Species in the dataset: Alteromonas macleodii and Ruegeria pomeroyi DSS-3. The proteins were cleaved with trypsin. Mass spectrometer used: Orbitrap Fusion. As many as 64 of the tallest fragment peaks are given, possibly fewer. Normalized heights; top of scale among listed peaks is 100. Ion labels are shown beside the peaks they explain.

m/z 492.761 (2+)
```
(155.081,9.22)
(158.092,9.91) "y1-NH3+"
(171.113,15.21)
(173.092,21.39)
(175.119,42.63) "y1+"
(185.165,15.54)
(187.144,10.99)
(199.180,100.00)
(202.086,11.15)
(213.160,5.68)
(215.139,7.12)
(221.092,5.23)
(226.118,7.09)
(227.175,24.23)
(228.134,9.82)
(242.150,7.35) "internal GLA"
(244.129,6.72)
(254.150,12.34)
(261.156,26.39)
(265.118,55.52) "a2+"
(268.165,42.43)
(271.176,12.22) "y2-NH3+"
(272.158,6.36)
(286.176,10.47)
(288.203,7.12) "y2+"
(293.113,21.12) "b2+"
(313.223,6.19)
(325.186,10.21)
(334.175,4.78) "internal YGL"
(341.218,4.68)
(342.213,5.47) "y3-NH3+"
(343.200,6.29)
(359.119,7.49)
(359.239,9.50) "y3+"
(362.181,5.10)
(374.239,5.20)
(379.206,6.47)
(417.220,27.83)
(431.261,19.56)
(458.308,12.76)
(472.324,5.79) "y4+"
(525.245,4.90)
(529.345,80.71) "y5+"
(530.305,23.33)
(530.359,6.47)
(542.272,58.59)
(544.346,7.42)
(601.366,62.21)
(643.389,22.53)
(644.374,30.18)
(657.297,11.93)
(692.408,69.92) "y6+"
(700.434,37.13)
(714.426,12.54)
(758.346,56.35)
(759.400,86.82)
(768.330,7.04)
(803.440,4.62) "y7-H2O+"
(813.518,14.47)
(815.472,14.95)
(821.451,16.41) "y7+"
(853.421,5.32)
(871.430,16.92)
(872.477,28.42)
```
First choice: YEYGLALR
Conf.: confident
Modifications: none
Elemental formula: C46H69N11O13
Monoisotopic mass: 983.5076 Da
Bonds covered: 7 of 7
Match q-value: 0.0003
Source protein: Na(+)-translocating NADH-quinone reductase subunit A (nqrA, Q5LLJ1)
Protein's organism: Ruegeria pomeroyi
Measured neutral mass: 983.507 Da
Stretches of unproven order: none
Likely co-fragmented peptide: ILTDYGFR (2+), giving 227.175 -> b2+, 379.206 -> y3+, 542.272 -> y4+, 657.297 -> y5+, 758.346 -> y6+, 871.430 -> y7+